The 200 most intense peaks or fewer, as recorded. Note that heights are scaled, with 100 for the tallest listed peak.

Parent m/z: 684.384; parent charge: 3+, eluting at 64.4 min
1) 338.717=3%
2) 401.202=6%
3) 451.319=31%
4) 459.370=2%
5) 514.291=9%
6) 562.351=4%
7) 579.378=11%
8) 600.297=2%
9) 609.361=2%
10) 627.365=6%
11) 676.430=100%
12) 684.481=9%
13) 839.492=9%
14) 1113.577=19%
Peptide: ITADLLSNGIDVYPQK[TMTpro]
Assignment confidence: near certain, 99%
Next best: none found
Formula: C86[13C]7H152N20[15N]2O29
Theoretical neutral mass: 2050.1271 Da
Share of listed intensity explained: 94%
Bonds covered: 8 of 15
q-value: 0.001
Protein: Septin-9 (SEPTIN9, Q9UHD8)
Stretches of unproven order: I1-D4, S7-D11
Interpreted peaks:
m/z 451.319: y_1
m/z 579.378: y_2
m/z 676.430: y_3
m/z 338.717: y_3²⁺
m/z 839.492: y_4
m/z 401.202: b_4
m/z 514.291: b_5
m/z 627.365: b_6
m/z 1113.577: b_11
m/z 562.351: y_2-NH3
m/z 609.361: b_6-H2O

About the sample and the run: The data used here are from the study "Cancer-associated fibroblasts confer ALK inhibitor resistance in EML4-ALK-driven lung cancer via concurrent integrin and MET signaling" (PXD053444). The material is from Homo sapiens. Sample details: run type: fraction series; extract: whole proteome (no phospho-enrichment); tmt channels: vehicle (DMSO) or ALK inhibitor (AL1), monoculture or coculture with fibroblasts, 4 replicates each; fraction: 13. Cleaved with trypsin. Measurements were performed with Q Exactive as the instrument.